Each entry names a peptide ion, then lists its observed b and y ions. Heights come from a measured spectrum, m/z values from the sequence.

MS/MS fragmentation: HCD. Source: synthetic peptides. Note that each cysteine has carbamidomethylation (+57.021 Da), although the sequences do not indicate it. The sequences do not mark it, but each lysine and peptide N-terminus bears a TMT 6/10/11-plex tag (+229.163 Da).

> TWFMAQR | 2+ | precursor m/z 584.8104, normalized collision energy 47
175.119	100 (y1)
303.178	10 (y2)
331.218	69 (b1)
374.215	12 (y3)
505.255	11 (y4)
517.297	79 (b2)
652.324	13 (y5)
664.366	73 (b3)
795.406	19 (b4)
838.403	9 (y6)
866.443	2 (b5)

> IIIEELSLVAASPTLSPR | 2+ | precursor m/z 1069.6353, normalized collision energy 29
272.172	19 (y2)
343.254	58 (b1)
456.338	72 (b2)
569.422	57 (b3)
670.388	42 (y6)
698.465	44 (b4)
757.420	72 (y7)
827.508	54 (b5)
828.457	45 (y8)
899.495	100 (y9)
940.592	71 (b6)
998.563	57 (y10)
1027.624	57 (b7)
1111.647	15 (y11)
1198.679	89 (y12)
1239.776	74 (b9)
1310.813	47 (b10)
1311.763	23 (y13)
1381.850	62 (b11)
1440.806	16 (y14)
1569.848	42 (y15)
1682.932	51 (y16)
1796.016	59 (y17)

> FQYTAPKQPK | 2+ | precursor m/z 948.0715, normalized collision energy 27
376.276	6 (y1)
377.239	28 (b1)
473.328	100 (y2)
505.297	35 (b2)
528.352	18 (y5^2)
563.871	6 (y6^2)
601.387	11 (y3)
614.395	4 (y7^2)
668.361	25 (b3)
695.927	11 (y8^2)
711.911	32 (b8^2)
759.956	16 (y9^2)
760.437	15 (b9^2)
769.408	37 (b4)
840.445	84 (b5)
1055.698	79 (y5)
1126.735	28 (y6)
1227.782	21 (y7)
1294.756	9 (b7)
1390.846	8 (y8)
1422.815	24 (b8)
1518.904	7 (y9)
1519.867	4 (b9)

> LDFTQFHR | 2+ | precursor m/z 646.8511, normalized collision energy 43
175.119	100 (y1)
312.178	17 (y2)
343.254	23 (b1)
458.281	74 (b2)
587.305	4 (y4)
605.350	26 (b3)
706.397	28 (b4)
834.456	41 (b5)
835.421	48 (y6)
950.448	11 (y7)
981.524	9 (b6)